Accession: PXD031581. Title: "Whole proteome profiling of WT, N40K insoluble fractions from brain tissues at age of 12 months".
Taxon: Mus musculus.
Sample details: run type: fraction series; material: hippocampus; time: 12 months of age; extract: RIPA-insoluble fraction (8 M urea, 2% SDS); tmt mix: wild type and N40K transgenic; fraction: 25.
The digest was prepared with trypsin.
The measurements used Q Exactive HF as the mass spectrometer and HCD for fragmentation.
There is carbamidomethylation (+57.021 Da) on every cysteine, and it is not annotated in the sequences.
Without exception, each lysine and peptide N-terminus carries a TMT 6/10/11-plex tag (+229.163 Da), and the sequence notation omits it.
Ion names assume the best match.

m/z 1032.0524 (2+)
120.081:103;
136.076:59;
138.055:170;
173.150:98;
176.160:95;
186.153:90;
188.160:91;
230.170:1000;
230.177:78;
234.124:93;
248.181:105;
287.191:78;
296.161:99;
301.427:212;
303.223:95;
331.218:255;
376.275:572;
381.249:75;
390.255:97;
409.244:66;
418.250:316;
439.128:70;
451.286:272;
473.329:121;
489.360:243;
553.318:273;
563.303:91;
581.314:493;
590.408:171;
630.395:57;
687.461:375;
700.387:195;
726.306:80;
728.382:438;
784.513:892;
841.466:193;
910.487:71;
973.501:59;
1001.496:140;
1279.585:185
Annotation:
* 376.275 = y1 +K
* 489.360 = y2 +I
* 590.408 = y3 +T
* 687.461 = y4 +P
* 784.513 = y5 +P
* 331.218 = b1 +T
* 418.250 = b2 +S
* 581.314 = b3 +Y
* 728.382 = b4 +F
* 841.466 = b5 +L
* 1001.496 = b6 +C
* 1279.585 = b8 +YD
* 563.303 = b3-H2O
* 303.223 = a1
* 390.255 = a2
* 553.318 = a3
* 700.387 = a4
* 973.501 = a6
* 296.161 = PPT internal
* 409.244 = PPTI internal
* 439.128 = CYD internal
* 120.081 = imm F
* 136.076 = imm Y
* 230.170 = whole tag
Assignment: TSYFLCYDPPTIK
Conf.: 99%
PTMs: only the fixed ones; Molecular formula: C91[13C]8H149N17[15N]2O26S; Calculated mass: 2062.0851 Da; Bonds covered: 11 of 12; Species: Mus musculus; Neutral mass: 2062.090 Da